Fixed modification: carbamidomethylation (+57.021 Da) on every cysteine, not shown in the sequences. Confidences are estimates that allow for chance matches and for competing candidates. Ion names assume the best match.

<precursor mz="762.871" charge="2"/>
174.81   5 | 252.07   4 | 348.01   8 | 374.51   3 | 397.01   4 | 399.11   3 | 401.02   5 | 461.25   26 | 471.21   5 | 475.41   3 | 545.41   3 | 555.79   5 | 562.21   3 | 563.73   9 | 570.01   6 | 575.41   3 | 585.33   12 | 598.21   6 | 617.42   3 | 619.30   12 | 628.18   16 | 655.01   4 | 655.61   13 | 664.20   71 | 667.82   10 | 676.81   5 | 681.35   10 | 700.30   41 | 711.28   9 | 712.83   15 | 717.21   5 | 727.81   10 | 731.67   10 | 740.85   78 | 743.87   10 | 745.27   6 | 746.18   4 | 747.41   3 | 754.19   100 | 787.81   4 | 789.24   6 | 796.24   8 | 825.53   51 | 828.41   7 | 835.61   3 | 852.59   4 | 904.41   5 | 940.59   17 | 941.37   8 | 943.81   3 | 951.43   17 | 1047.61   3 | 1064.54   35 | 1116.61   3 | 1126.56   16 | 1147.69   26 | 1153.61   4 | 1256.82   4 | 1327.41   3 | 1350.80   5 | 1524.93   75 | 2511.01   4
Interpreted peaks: 461.25 [y4+] | 711.28 [y6+ +HI] | 825.53 [y8+ +GG] | 940.59 [y9+ +D] | 1126.56 [y10+ +W] | 563.73 [y10++] | 628.18 [y11++ +E] | 664.20 [y12++ +A] | 712.83 [y13++ +P] | 399.11 [b4+] | 585.33 [b5+ +W] | 700.30 [b6+ +D] | 951.43 [b9+ +GGH] | 1064.54 [b10+ +I] | 1350.80 [b13+ +SQA] | 619.30 [y11-H2O++] | 655.01 [y12-H2O++] | 252.07 [b3-H2O+] | 796.24 [b8-H2O+] | 754.19 [precursor-H2O++]
Plausible peptides:
* TPAEWDGGHISQAR (secure)
PTMs: none | Matched intensity: 55% | Cleavages seen: 10 of 13 | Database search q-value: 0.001 | Measured neutral mass: 1523.727 Da

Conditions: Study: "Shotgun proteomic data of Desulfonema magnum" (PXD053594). Derived from Desulfonema magnum str. Montpellier. The protein sample was treated with trypsin for digestion. The instrument in this experiment was Bruker Daltonics amaZon series. Fragment m/z values are accurate only to about 0.5.